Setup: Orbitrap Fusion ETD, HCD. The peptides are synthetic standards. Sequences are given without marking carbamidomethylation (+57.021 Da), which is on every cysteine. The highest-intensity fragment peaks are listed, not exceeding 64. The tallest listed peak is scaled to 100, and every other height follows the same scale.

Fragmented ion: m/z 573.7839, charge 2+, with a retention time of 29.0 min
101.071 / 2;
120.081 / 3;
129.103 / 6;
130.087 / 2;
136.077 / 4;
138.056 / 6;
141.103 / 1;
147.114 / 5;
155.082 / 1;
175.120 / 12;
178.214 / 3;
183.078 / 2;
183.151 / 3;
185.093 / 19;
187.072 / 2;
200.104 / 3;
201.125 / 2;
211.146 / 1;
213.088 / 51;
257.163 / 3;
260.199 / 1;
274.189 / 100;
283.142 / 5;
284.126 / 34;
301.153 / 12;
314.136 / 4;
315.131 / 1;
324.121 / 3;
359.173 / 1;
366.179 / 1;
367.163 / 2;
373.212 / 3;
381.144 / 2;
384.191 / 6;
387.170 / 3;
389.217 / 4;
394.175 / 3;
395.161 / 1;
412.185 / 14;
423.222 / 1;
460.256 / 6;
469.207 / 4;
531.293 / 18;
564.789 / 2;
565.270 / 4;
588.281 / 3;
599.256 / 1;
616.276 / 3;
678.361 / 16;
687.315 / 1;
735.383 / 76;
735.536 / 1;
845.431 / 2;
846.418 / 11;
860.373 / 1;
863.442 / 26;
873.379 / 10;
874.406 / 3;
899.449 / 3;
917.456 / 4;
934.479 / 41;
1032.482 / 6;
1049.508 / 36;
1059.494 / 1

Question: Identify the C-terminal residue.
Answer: R (arginine).

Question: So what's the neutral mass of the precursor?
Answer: The m/z less the proton mass (1.00728), all multiplied by 2, is 1145.553 Da.

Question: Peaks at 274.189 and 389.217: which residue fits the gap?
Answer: The match is aspartate (D): gap 115.028, residue mass 115.027.

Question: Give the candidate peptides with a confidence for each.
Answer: PDAQGFAADVR, probability 99%

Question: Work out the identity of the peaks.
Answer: imm Q (101.07); imm F (120.08); y1 (175.12); a2 (185.09); int(DA) (187.07); int(AQ) (200.10); b2 (213.09); y2-NH3 (257.16); y2 (274.19); b3 (284.13); int(DAQ) (315.13); a4 (384.19); y3 (389.22); b4-H2O (394.18); b4-NH3 (395.16); b4 (412.19); y8-H2O++ (423.22); y4 (460.26); b5 (469.21); y5 (531.29); precursor-NH3++ (565.27); a6 (588.28); b6 (616.28); y6 (678.36); b7 (687.32); y7 (735.38); y8-H2O (845.43); y8-NH3 (846.42); y8 (863.44); b9 (873.38); y9-NH3 (917.46); y9 (934.48); y10-NH3 (1032.48); y10 (1049.51)

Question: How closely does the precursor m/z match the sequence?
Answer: That is an error of +5.8 ppm, since the calculated m/z is 573.7805.

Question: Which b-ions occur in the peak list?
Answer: b2, b3, b4, b5, b6, b7 and b9.

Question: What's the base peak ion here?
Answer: Ion: y2. m/z: 274.189. Corresponds to the last 2 residues (VR), charge 1+.

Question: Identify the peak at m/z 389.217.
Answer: At m/z 389.217: y3, corresponding to the last 3 residues (DVR), charge 1+.